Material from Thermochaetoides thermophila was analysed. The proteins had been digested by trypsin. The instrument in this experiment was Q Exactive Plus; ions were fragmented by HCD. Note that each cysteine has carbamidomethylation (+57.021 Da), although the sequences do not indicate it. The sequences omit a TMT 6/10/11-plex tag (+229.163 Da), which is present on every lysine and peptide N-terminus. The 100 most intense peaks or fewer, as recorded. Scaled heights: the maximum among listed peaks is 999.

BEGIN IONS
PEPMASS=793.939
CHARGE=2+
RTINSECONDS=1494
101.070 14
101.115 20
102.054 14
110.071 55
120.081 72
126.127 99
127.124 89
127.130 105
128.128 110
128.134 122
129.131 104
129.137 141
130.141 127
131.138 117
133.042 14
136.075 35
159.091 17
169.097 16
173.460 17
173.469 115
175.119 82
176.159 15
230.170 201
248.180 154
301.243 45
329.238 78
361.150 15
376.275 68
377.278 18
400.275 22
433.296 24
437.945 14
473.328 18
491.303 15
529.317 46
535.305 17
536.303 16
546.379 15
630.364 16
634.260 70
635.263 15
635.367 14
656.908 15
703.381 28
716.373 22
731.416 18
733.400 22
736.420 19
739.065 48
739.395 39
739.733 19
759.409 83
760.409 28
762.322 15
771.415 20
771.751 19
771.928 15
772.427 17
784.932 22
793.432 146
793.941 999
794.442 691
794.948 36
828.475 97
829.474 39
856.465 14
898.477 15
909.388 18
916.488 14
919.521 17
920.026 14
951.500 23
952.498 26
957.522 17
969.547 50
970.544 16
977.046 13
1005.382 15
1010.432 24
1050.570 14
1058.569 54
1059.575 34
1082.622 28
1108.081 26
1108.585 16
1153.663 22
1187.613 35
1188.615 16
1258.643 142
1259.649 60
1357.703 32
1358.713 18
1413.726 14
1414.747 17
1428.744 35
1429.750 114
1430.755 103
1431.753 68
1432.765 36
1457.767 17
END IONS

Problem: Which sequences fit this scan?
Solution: VAETEPLLAQMR
Chance of being right: 99%
Alternatives: nothing close

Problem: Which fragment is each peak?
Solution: 101.07 imm(Q); 102.05 imm(E); 126.13 reporter ion; 127.12 reporter ion; 127.13 reporter ion; 128.13 reporter ion; 128.13 reporter ion; 129.13 reporter ion; 129.14 reporter ion; 130.14 reporter ion; 131.14 reporter ion; 175.12 y(1); 230.17 tag ion; 301.24 a(1); 329.24 b(1); 400.28 b(2); 529.32 b(3); 630.36 b(4); 731.42 y(6); 759.41 b(5); 760.41 b(5) isotope; 784.93 precursor-H2O++; 793.94 precursor++; 794.44 precursor++ isotope; 794.95 precursor++ 2nd isotope; 828.48 y(7); 829.47 y(7) isotope; 856.47 b(6); 957.52 y(8); 969.55 b(7); 970.54 b(7) isotope; 1058.57 y(9); 1059.58 y(9) isotope; 1082.62 b(8); 1153.66 b(9); 1187.61 y(10); 1188.62 y(10) isotope; 1258.64 y(11); 1259.65 y(11) isotope

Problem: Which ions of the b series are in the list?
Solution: b1, b2, b3, b4, b5, b6, b7, b8 and b9.

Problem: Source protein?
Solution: Tetratricopeptide repeat domain-containing protein (CTHT_0031070, G0S484, Chaetomium thermophilum), residues 1097 to 1108.